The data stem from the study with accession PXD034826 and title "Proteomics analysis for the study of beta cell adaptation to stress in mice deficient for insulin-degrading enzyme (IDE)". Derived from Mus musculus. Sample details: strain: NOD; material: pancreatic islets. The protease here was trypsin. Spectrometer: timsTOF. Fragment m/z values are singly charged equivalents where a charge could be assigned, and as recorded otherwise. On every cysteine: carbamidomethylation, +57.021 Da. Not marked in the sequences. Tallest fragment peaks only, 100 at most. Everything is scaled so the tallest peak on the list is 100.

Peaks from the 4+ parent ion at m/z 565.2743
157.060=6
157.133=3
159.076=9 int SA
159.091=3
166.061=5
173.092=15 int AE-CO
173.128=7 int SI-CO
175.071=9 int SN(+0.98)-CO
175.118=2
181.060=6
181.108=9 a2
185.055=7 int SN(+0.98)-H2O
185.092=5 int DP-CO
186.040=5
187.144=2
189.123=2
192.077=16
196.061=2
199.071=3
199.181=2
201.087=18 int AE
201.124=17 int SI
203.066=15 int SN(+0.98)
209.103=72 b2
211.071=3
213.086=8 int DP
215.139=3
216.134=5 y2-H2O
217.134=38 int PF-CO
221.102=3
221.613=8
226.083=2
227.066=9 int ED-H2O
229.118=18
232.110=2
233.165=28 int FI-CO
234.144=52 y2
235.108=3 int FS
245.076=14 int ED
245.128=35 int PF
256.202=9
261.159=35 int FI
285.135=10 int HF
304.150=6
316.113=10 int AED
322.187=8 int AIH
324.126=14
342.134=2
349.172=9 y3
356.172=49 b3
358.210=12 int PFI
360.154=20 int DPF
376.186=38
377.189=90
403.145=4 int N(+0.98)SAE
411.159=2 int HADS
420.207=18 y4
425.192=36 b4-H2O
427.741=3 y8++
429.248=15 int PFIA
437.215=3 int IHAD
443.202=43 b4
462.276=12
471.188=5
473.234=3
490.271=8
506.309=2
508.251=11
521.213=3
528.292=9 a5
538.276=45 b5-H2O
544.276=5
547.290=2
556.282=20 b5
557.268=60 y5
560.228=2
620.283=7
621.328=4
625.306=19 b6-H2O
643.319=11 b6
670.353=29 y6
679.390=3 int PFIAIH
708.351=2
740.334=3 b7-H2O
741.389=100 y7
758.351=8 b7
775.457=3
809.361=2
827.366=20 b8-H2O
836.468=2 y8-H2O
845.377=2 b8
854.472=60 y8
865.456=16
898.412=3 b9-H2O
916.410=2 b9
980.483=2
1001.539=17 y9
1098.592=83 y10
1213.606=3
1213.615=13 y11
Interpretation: AHFSISN(+0.98)SAEDPFIAIHADSK 0.99
PTMs: deamidation on N7 | Calculated mass: 2257.0651 Da | Bond coverage: 18 of 20 | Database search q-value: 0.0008 | Measured neutral mass: 2257.068 Da | Order not fixed by the main ion series: A1-H2, S20-K21